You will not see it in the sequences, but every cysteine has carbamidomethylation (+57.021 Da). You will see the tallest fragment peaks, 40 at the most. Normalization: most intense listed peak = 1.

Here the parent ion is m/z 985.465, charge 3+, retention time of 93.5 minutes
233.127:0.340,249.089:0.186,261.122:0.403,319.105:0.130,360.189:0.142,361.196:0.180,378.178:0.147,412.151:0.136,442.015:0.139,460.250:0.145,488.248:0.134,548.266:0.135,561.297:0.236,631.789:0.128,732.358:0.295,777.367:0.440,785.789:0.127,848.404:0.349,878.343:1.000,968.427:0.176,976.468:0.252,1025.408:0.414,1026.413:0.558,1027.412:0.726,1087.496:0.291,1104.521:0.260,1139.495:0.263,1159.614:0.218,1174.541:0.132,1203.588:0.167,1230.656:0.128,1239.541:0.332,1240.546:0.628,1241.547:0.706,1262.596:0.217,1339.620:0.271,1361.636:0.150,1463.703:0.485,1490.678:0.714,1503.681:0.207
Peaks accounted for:
* 460.250 = y4
* 561.297 = y5 +T
* 777.367 = y7 +SE
* 848.404 = y8 +A
* 976.468 = y9 +Q
* 1104.521 = y10 +Q
* 1203.588 = y11 +V
* 1463.703 = y13 +PY
* 732.358 = y13^2
* 631.789 = b11^2
* 1361.636 = b12 +V
* 1490.678 = b13 +E
* 1087.496 = y10-17
* 360.189 = int PYV
* 488.248 = int PYVQ
Plausible peptides: {"TSQNFEAAREQVEPYVQQASETANQK as its M+1 isotope": "90%"}
Matched intensity: 35%; Protein: Apolipoprotein Eb (apoeb, A0A2R2UKZ3); Taxon: Sparus aurata; Neutral mass: 2953.373 Da (M+1 peak); Residues whose order the peaks leave open: T1-Q11, P14-Y15, S20-E21, A23-K26

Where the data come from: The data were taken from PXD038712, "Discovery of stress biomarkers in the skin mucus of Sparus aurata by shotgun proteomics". This sample is of Sparus aurata origin. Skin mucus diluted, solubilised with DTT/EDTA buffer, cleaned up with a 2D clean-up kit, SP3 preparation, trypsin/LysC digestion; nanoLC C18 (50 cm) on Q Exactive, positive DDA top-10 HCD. The digest was prepared with trypsin. The measurements were made on Q Exactive.